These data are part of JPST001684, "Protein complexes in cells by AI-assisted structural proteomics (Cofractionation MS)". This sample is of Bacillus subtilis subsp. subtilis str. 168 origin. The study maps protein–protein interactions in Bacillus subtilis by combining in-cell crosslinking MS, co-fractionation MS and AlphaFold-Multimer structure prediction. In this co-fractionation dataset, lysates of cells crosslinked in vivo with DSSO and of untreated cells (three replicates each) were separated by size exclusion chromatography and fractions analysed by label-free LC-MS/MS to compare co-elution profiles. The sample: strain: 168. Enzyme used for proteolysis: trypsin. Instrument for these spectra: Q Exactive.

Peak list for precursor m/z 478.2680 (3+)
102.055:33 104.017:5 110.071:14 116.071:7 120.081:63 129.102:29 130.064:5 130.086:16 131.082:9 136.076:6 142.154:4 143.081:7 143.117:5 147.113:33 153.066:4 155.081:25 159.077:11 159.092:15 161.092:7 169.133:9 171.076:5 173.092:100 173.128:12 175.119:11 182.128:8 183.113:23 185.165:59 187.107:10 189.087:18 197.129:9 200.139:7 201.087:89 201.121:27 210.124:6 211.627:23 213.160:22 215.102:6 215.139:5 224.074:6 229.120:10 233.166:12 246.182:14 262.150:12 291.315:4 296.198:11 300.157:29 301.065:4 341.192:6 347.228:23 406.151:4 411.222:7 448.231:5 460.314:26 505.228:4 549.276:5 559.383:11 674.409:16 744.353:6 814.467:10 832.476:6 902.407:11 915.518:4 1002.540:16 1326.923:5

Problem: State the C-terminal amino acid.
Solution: Lysine, written K.

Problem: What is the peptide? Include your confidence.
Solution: {"AEVLSTGTDVLTVK": 0.99}

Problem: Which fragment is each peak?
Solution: y1 147.113; y2 246.182; y3 347.228; y4 460.314; y5 559.383; y6 674.409; y8 832.476; b2 201.087; b3 300.157; y1-H2O 129.102; y1-NH3 130.086; y8-H2O 814.467; y9-H2O 915.518; y10-H2O 1002.540; a2 173.092; imm(E) 102.055

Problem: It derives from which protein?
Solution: Fructose-1,6-bisphosphatase class 3 (fbp, Q45597), residues 590 to 603.

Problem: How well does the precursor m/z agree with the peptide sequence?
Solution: The m/z should be 478.2680 in theory, so the error is +0.1 ppm.

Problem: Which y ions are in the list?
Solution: y1, y2, y3, y4, y5, y6 and y8.